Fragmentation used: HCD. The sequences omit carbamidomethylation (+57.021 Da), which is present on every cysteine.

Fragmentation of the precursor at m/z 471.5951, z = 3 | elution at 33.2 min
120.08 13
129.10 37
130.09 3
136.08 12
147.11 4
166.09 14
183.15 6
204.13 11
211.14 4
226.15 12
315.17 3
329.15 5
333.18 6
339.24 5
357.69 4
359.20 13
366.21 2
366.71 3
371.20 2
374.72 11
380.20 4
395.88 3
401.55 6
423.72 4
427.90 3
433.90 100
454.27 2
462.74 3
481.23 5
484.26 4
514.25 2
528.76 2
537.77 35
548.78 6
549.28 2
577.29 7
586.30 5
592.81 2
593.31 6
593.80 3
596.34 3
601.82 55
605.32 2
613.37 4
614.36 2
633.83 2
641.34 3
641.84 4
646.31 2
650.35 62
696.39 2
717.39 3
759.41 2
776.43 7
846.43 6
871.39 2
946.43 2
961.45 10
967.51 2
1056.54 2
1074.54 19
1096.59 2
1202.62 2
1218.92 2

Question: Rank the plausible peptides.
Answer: LPKLDELRDEGK [99%]

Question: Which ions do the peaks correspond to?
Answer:
y1 147.11
y2 204.13
y3 333.18
y6 717.39
y6++ 359.20
y7 846.43
y7++ 423.72
y8 961.45
y8++ 481.23
y9 1074.54
y9++ 537.77
y10++ 601.82
y10+++ 401.55
y11++ 650.35
y11+++ 433.90
b2 211.14
b3 339.24
b6 696.39
b10++ 605.32
y1-H2O 129.10
y1-NH3 130.09
y3-H2O 315.17
y9-H2O++ 528.76
y10-H2O++ 592.81
y10-NH3++ 593.31
y11-H2O++ 641.34
y11-NH3++ 641.84
a2 183.15
int(PK) 226.15
int(PKLD) 454.27